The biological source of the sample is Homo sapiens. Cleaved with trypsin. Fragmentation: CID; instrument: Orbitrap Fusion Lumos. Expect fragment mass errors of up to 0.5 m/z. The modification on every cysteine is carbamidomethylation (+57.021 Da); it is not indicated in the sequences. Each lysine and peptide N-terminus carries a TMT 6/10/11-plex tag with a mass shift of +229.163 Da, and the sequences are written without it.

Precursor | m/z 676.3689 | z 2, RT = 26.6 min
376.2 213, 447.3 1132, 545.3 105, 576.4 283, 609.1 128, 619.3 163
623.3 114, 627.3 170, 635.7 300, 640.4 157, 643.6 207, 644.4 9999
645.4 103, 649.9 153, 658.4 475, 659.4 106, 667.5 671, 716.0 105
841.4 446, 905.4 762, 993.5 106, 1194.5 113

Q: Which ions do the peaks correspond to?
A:
376.2	y1
447.3	y2
667.5	precursor-H2O^2
905.4	b6

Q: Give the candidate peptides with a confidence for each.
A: ENM(ox)LGDAK - 0.99

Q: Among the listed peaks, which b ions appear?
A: b6.

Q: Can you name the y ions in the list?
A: y1 and y2.

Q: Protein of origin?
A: Protein kinase C theta type (PRKCQ, Q04759), residues 528 to 535.

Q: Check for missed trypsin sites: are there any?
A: Count: 0.